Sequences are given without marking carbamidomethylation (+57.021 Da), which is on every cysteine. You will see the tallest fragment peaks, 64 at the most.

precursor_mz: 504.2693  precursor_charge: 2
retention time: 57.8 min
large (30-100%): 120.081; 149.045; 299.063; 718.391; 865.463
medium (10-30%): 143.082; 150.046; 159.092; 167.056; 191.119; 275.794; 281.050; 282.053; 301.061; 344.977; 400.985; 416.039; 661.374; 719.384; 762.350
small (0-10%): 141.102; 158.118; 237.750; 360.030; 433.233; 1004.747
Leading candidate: AAFGNWTLK (moderate)
Neutral mass: 1006.524 Da
Marked peaks: 120.081: F immonium, 143.082: b2, 159.092: W immonium, 433.233: y7 2+, 661.374: y5, 718.391: y6, 865.463: y7

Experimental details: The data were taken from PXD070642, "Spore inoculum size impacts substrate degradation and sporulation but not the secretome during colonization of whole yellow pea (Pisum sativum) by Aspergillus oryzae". The study's record names Lathyrus oleraceus and Aspergillus oryzae RIB40. Aqueous extracts of colonized peas; SDC lysis, TCEP/CAA reduction-alkylation, Lys-C/trypsin digestion, C18 cleanup; nanoLC C18 85 min gradient, Orbitrap Exploris 480 DDA HCD, technical triplicates. Experimental condition: material: aqueous extract of colonized pea; time: 7 days; medium: whole yellow pea (solid-state fermentation). Proteins were digested with trypsin. The experiment used Orbitrap Exploris 480 as its mass spectrometer.